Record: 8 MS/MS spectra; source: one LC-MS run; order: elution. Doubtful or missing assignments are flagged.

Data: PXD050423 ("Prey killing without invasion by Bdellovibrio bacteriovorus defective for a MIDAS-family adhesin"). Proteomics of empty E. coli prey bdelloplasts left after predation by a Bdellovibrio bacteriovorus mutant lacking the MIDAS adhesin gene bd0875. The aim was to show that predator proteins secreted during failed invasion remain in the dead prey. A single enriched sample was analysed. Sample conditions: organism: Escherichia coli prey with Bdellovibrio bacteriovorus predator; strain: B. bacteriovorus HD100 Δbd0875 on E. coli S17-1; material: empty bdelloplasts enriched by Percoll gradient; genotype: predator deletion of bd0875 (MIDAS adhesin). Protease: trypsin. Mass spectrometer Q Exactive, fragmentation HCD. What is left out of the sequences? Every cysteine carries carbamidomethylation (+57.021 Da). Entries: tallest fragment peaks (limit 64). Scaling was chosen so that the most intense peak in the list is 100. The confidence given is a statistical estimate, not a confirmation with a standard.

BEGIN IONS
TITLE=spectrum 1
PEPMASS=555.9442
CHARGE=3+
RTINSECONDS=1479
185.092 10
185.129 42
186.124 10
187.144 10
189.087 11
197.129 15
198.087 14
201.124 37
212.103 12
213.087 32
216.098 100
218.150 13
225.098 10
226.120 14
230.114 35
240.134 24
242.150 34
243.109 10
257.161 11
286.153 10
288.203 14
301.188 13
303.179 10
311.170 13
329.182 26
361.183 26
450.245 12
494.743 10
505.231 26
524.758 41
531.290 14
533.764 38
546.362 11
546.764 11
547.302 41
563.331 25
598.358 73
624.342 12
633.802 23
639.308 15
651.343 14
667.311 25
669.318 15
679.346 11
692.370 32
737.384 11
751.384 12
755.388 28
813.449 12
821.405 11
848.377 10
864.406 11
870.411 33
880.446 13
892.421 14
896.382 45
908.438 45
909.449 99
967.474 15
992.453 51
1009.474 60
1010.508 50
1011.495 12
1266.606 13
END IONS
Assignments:
m/z 218.150: y2+
m/z 896.382: y8+
m/z 1009.474: y9+
m/z 505.231: y9++
m/z 1266.606: y12+
m/z 633.802: y12++
m/z 669.318: y13++
m/z 216.098: b3+
m/z 329.182: b4+
m/z 201.124: y2-NH3+
m/z 992.453: y9-NH3+
m/z 198.087: b3-H2O+
m/z 311.170: b4-H2O+
m/z 301.188: a4+
m/z 212.103: internal AGT-H2O
m/z 230.114: internal AGT
m/z 242.150: internal GAL
Proposed peptide: SGALAGTVLNDANNQAK plus a sodium ion in place of a proton (+21.982 Da), site not determined, probability 40%
Measured neutral mass: 1664.811 Da

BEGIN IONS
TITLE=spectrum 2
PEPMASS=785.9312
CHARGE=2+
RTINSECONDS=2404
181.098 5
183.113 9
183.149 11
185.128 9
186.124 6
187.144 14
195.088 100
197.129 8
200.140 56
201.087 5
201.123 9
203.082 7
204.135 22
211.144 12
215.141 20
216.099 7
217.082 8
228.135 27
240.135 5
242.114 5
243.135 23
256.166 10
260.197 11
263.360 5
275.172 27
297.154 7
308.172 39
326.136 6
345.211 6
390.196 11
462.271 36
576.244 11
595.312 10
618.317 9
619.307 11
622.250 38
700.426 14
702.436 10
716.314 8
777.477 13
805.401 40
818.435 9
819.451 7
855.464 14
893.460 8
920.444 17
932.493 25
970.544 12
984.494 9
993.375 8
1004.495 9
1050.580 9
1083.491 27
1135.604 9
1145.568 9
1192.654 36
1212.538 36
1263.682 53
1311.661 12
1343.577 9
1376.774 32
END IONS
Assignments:
m/z 260.197: y2+
m/z 595.312: y5+
m/z 1192.654: y11+
m/z 1263.682: y12+
m/z 1376.774: y13+
m/z 195.088: b2+
m/z 308.172: b3+
m/z 1311.661: b13+
m/z 216.099: internal AGS
Proposed peptide: GHIAGSINLLPSEIK and a sodium ion in place of a proton (+21.982 Da), position not fixed by the fragments, probability 40%
Measured neutral mass: 1569.848 Da

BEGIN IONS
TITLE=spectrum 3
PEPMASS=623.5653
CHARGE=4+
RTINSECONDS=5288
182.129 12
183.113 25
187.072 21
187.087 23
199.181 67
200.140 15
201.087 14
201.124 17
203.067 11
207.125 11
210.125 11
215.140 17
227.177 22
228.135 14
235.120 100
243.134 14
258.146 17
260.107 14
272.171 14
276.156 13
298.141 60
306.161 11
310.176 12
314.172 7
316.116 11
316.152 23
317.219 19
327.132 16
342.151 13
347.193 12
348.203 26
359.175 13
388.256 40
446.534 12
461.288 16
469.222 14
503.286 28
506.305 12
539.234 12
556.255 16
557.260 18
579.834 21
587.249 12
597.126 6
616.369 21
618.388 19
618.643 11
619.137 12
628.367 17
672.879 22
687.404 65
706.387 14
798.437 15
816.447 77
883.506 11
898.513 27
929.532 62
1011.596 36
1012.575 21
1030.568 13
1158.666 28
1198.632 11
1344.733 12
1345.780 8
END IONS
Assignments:
m/z 276.156: y2+
m/z 347.193: y3+
m/z 628.367: y6+
m/z 898.513: y8+
m/z 1011.596: y9+
m/z 506.305: y9++
m/z 1158.666: y10+
m/z 579.834: y10++
m/z 1344.733: y11+
m/z 672.879: y11++
m/z 228.135: b2+
m/z 359.175: b3+
m/z 258.146: y2-H2O+
m/z 210.125: b2-H2O+
m/z 342.151: b3-NH3+
m/z 469.222: b4-H2O+
m/z 556.255: b5-H2O+
m/z 200.140: a2+
m/z 314.172: internal LAE
m/z 316.116: internal DAE
m/z 557.260: b5-H2O+ isotope
Proposed peptide: QVMQSWADAEWFLNRPALAEK picked at isotope +1, probability 90%
Measured neutral mass: 2490.232 Da (M+1 peak)

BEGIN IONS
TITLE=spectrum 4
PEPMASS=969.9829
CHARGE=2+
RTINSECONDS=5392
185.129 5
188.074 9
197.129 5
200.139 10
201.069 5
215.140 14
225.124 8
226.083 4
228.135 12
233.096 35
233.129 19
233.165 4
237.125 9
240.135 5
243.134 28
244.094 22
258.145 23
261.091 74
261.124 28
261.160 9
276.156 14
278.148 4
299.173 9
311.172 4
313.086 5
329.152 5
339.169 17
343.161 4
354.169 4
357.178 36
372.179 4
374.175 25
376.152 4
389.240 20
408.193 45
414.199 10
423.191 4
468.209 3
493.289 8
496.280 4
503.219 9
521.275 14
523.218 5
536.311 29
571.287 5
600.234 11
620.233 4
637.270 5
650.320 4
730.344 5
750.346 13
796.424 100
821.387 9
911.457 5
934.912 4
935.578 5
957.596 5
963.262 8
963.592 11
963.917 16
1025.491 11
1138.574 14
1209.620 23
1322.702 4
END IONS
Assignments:
m/z 276.156: y2+
m/z 389.240: y3+
m/z 536.311: y4+
m/z 796.424: y6+
m/z 911.457: y7+
m/z 1025.491: y8+
m/z 1138.574: y9+
m/z 1209.620: y10+
m/z 1322.702: y11+
m/z 261.091: b2+
m/z 374.175: b3+
m/z 503.219: b4+
m/z 730.344: b6+
m/z 258.145: y2-H2O+
m/z 600.234: b5-NH3+
m/z 233.096: a2+
m/z 185.129: internal IA
m/z 200.139: internal NI-CO
m/z 215.140: internal EL-CO
m/z 225.124: internal EL-H2O
m/z 226.083: internal EN-H2O
m/z 228.135: internal NI
m/z 233.129: internal PY-CO
m/z 233.165: internal FI-CO
m/z 243.134: internal EL
m/z 244.094: internal EN
m/z 261.124: internal PY
m/z 261.160: internal FI
m/z 299.173: internal NIA
m/z 339.169: internal LEN-H2O
m/z 343.161: internal LND
m/z 354.169: internal ELE-H2O
m/z 357.178: internal LEN
m/z 372.179: internal ELE
m/z 376.152: internal DPY
m/z 408.193: internal PYF
m/z 414.199: internal ALND
m/z 521.275: internal PYFI
m/z 523.218: internal DPYF
m/z 650.320: internal PYFIE
Proposed peptide: MELENIALNDPYFIEK, probability 99%
Measured neutral mass: 1937.951 Da

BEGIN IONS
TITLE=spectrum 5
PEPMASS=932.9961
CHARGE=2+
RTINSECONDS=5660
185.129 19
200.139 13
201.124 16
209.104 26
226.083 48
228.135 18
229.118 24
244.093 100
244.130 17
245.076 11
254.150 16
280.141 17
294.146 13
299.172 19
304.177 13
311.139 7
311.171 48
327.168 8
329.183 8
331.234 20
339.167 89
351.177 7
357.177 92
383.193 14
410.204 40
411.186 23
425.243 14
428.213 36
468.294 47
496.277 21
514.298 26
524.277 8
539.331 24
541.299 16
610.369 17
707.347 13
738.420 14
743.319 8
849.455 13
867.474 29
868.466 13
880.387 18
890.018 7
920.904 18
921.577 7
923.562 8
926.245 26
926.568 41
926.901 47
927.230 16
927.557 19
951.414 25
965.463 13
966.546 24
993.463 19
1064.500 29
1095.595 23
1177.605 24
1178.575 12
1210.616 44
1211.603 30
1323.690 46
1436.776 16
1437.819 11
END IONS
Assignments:
m/z 331.234: y3+
m/z 468.294: y4+
m/z 539.331: y5+
m/z 610.369: y6+
m/z 738.420: y7+
m/z 867.474: y8+
m/z 966.546: y9+
m/z 1210.616: y11+
m/z 1323.690: y12+
m/z 1436.776: y13+
m/z 244.093: b2+
m/z 357.177: b3+
m/z 428.213: b4+
m/z 541.299: b5+
m/z 849.455: y8-H2O+
m/z 226.083: b2-H2O+
m/z 339.167: b3-H2O+
m/z 410.204: b4-H2O+
m/z 411.186: b4-NH3+
m/z 524.277: b5-NH3+
m/z 329.183: a3+
m/z 185.129: internal LA
m/z 200.139: internal NL-CO
m/z 201.124: internal LD-CO
m/z 209.104: internal AH
m/z 228.135: internal NL
m/z 229.118: internal LD
m/z 245.076: internal DE
m/z 280.141: internal AAH
m/z 299.172: internal NLA
m/z 351.177: internal AAHA
Proposed peptide: ENLALLDEVEQAAHALK picked at isotope +1, probability 99%
Measured neutral mass: 1863.978 Da (M+1 peak)

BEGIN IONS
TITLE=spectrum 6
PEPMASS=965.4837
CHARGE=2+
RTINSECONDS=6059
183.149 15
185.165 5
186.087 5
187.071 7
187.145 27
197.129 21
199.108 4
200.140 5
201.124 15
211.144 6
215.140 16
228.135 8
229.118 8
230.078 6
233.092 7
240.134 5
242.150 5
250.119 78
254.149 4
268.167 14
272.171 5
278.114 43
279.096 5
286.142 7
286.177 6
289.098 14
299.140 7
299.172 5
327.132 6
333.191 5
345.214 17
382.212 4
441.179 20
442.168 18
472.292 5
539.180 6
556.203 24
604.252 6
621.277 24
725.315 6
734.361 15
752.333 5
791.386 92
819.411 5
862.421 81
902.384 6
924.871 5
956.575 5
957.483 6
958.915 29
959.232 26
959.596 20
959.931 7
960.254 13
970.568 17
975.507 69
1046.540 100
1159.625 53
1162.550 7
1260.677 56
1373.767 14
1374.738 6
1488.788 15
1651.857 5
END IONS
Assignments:
m/z 333.191: y3+
m/z 621.277: y5+
m/z 734.361: y6+
m/z 791.386: y7+
m/z 862.421: y8+
m/z 975.507: y9+
m/z 1046.540: y10+
m/z 1159.625: y11+
m/z 1260.677: y12+
m/z 1373.767: y13+
m/z 1488.788: y14+
m/z 1651.857: y15+
m/z 278.114: b2+
m/z 441.179: b3+
m/z 556.203: b4+
m/z 604.252: y5-NH3+
m/z 957.483: y9-H2O+
m/z 539.180: b4-NH3+
m/z 752.333: b6-H2O+
m/z 250.119: a2+
m/z 187.145: internal IT-CO
m/z 197.129: internal IT-H2O
m/z 201.124: internal DI-CO
m/z 215.140: internal IT
m/z 229.118: internal DI
m/z 242.150: internal LAG
m/z 268.167: internal TLA-H2O
m/z 279.096: internal YD
m/z 286.177: internal TLA
m/z 289.098: internal CQ
m/z 299.140: internal YY-CO
m/z 327.132: internal YY
Proposed peptide: NYYDITLALAGICQSAR picked at isotope +1, probability 99%
Measured neutral mass: 1928.953 Da (M+1 peak)

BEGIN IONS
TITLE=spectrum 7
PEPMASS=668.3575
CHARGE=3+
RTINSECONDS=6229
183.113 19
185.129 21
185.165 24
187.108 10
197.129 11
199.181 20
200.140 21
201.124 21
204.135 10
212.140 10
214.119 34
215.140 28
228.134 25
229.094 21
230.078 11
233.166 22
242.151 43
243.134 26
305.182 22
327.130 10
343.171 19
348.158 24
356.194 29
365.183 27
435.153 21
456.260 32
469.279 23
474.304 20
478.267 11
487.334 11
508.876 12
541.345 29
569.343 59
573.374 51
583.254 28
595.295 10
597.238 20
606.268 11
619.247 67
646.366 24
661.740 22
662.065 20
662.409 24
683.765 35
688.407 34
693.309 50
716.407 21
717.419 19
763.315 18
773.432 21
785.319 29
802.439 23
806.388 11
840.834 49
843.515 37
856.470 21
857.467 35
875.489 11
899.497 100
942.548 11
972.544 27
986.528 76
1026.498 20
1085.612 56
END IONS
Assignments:
m/z 474.304: y4+
m/z 573.374: y5+
m/z 688.407: y6+
m/z 802.439: y7+
m/z 899.497: y8+
m/z 986.528: y9+
m/z 242.151: b2+
m/z 356.194: b3+
m/z 469.279: b4+
m/z 327.130: internal PND
Proposed peptide: (+43.01)-VVNIASYQVSPNDVVSIR, probability 85%
Measured neutral mass: 2002.051 Da

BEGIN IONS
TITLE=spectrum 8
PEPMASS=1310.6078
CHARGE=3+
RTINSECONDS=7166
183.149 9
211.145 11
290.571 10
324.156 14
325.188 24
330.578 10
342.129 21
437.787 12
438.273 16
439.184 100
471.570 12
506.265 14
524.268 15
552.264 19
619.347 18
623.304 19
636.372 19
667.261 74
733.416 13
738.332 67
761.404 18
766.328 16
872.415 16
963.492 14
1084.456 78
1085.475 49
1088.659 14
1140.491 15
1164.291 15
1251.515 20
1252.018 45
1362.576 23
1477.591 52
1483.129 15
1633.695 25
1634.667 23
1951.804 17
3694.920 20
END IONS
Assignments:
m/z 667.261: y6+
m/z 766.328: y7+
m/z 1084.456: y10+
m/z 1362.576: y12+
m/z 1477.591: y13+
m/z 1633.695: y15+
m/z 1251.515: y23++
m/z 872.415: b8-NH3+
m/z 325.188: internal PLN
m/z 342.129: internal PED
m/z 552.264: internal PPEDI
m/z 623.304: internal PPEDIA
m/z 636.372: internal PTPLNL
m/z 1252.018: y23++ isotope
Proposed peptide: YLANQTPTPLNLVPPEDIADMGVDYDGNFVCSGGMR picked at isotope +3, probability 25%; YLAN(+0.98)QTPTPLNLVPPEDIADMGVDYDGNFVCSGGMR picked at isotope +2, probability 20%; YLANQTPTPLN(+0.98)LVPPEDIADMGVDYDGNFVCSGGMR picked at isotope +2, probability 10%; YLANQ(+0.98)TPTPLNLVPPEDIADMGVDYDGNFVCSGGMR picked at isotope +2, probability 5%
Measured neutral mass: 3928.802 Da (M+3 peak)